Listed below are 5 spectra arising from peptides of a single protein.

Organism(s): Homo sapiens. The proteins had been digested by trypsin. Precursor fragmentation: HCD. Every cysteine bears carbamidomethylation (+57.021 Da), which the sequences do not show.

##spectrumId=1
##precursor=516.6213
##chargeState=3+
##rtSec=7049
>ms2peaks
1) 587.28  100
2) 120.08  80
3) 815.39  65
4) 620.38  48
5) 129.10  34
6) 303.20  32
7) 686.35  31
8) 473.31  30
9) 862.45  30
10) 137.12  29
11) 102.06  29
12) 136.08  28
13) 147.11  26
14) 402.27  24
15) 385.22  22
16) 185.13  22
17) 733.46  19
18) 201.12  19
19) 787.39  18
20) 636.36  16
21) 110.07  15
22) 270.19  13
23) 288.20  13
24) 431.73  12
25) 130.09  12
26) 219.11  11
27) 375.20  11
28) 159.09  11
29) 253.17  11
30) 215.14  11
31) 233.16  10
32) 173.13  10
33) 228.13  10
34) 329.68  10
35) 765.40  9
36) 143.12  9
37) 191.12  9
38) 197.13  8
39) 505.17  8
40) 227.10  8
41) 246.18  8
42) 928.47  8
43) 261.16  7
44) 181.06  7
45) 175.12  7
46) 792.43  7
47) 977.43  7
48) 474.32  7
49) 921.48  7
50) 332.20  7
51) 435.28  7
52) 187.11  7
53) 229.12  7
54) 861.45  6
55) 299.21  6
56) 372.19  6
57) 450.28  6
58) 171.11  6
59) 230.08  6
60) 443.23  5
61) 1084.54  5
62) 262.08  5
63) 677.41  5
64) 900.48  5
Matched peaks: 102.06: imm(E); 120.08: imm(F); 129.10: y1-H2O; 130.09: y1-NH3; 143.12: internal-AV-CO; 147.11: y1; 171.11: internal-AV; 191.12: internal-FA-CO; 201.12: internal-VE-CO; 219.11: internal-FA; 228.13: internal-AVG; 229.12: internal-VE; 233.16: internal-IF-CO; 246.18: y2; 253.17: b2-NH3; 261.16: internal-IF; 270.19: b2; 303.20: y3; 332.20: internal-IFA; 375.20: internal-FAVG; 385.22: b3; 402.27: y4; 473.31: y5; 587.28: b5; 620.38: y6; 686.35: b6; 733.46: y7; 787.39: a7; 815.39: b7; 900.48: a8; 928.47: b8
Call: LRN(deam)SDVEIFAVGVK (0.99)

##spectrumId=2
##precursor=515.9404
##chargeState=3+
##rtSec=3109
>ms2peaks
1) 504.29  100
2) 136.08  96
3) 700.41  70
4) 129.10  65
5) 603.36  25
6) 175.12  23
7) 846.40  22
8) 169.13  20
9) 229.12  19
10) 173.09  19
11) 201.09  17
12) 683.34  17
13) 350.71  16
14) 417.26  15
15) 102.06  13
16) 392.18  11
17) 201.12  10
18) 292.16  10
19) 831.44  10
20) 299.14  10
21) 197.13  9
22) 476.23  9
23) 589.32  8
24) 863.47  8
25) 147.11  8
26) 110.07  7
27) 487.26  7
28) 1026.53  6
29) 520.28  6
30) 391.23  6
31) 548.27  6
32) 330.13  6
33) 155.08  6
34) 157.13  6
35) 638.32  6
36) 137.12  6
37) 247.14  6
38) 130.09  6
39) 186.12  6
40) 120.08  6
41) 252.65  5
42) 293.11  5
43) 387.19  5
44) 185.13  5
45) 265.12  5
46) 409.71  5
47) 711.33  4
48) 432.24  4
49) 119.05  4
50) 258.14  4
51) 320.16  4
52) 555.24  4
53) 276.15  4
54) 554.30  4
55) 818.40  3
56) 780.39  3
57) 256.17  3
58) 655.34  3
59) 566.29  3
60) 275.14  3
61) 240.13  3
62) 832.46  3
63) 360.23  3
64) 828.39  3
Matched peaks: 102.06: imm(E); 136.08: imm(Y); 169.13: internal-PV-CO; 175.12: y1; 186.12: internal-GK; 197.13: internal-PV; 201.12: internal-VE-CO; 229.12: internal-VE; 252.65: y5(2+); 265.12: internal-EY-CO; 275.14: b2-NH3; 292.16: b2; 293.11: internal-EY; 350.71: y7(2+); 360.23: y3; 391.23: b3; 392.18: internal-VEY; 417.26: y4; 432.24: y8(2+); 487.26: y5-NH3; 504.29: y5; 520.28: b4; 555.24: internal-VEYY; 603.36: y6; 655.34: a5; 683.34: b5; 700.41: y7; 818.40: a6; 828.39: b6-H2O; 846.40: b6; 863.47: y8; 1026.53: y9
Call: YKVEYYPVSGGKR (0.98)

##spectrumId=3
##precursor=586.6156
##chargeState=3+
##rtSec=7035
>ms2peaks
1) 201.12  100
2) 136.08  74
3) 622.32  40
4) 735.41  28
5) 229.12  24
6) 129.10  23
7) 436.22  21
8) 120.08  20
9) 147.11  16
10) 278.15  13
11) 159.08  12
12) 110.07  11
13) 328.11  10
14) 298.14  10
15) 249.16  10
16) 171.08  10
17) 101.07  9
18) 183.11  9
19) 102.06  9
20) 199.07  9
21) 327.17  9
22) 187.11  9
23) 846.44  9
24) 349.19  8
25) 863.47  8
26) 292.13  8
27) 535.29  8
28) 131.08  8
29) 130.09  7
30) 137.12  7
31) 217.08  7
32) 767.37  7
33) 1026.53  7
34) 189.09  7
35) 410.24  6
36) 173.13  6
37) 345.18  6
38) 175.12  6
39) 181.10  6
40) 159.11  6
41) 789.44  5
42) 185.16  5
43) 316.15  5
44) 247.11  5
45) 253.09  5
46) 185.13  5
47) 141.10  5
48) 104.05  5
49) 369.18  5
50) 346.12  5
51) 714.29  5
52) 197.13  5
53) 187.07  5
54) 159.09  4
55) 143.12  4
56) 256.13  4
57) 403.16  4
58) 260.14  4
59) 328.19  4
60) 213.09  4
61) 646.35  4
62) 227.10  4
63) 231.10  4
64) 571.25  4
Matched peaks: 101.07: imm(Q); 102.06: imm(E); 104.05: imm(M); 129.10: y1-H2O; 130.09: y1-NH3; 131.08: internal-SA-CO; 136.08: imm(Y); 147.11: y1; 159.08: internal-SA; 159.11: internal-SV-CO; 187.07: internal-AD; 187.11: internal-SV; 189.09: internal-DT-CO; 199.07: internal-DT-H2O; 201.12: a2; 213.09: internal-TE-H2O; 217.08: internal-DT; 229.12: b2; 231.10: internal-TE; 260.14: y2-H2O; 278.15: y2; 292.13: internal-YQ; 298.14: b3-H2O; 316.15: b3; 328.11: internal-DTE-H2O; 345.18: internal-SVSA; 346.12: internal-DTE; 349.19: y3; 369.18: b4-H2O; 436.22: y4; 535.29: y5; 622.32: y6; 735.41: y7; 846.44: y8-NH3; 863.47: y8; 1026.53: y9
Call: DLSADTEYQISVSAMK (0.99)

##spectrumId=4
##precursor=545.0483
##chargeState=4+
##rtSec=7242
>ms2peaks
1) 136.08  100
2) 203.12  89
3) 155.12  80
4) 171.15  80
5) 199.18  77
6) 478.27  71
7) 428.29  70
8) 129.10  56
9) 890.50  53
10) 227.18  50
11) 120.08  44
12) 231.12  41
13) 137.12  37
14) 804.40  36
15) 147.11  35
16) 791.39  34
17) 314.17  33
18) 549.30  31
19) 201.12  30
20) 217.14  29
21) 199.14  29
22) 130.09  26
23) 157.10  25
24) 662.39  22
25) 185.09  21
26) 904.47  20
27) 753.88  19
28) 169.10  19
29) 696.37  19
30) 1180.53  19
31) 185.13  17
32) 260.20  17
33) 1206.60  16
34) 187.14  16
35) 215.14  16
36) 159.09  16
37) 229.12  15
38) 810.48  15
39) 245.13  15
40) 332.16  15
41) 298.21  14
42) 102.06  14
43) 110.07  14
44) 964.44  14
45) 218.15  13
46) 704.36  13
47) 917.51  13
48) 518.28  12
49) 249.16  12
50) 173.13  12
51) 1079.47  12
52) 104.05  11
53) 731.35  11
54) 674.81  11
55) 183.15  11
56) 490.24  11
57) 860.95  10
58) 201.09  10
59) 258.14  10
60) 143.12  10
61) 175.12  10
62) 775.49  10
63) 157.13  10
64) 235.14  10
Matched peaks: 104.05: imm(M); 120.08: imm(F); 129.10: y1-H2O; 130.09: y1-NH3; 147.11: y1; 203.12: a2; 231.12: b2; 260.20: y2; 428.29: y4; 490.24: internal-DAFR; 696.37: y13(2+); 753.88: y14(2+); 804.40: y15(2+); 860.95: y16(2+); 917.51: y8; 1206.60: y11
Call: VMILITDGKSSDAFRDPAIK (0.99)

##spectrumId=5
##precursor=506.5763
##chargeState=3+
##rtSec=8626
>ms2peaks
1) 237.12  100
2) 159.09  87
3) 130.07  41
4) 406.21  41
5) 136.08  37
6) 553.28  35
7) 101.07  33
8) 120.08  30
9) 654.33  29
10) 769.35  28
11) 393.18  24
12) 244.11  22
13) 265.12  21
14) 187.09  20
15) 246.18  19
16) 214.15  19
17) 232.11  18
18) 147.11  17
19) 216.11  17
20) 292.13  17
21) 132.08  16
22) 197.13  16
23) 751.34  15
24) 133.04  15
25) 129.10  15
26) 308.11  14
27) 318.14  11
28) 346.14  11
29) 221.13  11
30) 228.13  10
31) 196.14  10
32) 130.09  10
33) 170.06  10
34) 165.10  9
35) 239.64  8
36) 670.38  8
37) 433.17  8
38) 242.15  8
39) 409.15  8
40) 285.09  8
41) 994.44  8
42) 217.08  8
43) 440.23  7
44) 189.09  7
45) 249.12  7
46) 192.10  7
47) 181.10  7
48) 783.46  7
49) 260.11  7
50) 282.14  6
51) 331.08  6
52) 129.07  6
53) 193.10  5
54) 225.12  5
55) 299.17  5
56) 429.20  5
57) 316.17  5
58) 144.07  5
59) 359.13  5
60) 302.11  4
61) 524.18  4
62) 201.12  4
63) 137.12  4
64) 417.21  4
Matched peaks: 101.07: imm(Q); 120.08: imm(F); 129.10: y1-H2O; 130.09: y1-NH3; 133.04: imm(C(cam)); 136.08: imm(Y); 147.11: y1; 159.09: imm(W); 189.09: internal-DT-CO; 214.15: internal-QI-CO; 216.11: internal-GW-CO; 217.08: internal-DT; 221.13: internal-TF-CO; 232.11: internal-CV-CO; 237.12: a2; 242.15: internal-QI; 244.11: internal-GW; 246.18: y2; 249.12: internal-TF; 260.11: internal-CV; 265.12: b2; 292.13: internal-YQ; 299.17: internal-QIG; 302.11: internal-WD; 308.11: internal-FC; 359.13: internal-GWD; 393.18: b3; 406.21: y3; 409.15: internal-TFC; 524.18: internal-DTFC; 553.28: y4; 654.33: y5; 751.34: y6-H2O; 769.35: y6; 994.44: y8-H2O
Call: TYQIGWDTFCVK (0.99)

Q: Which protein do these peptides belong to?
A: Collagen alpha-1(XII) chain (COL12A1, Q99715).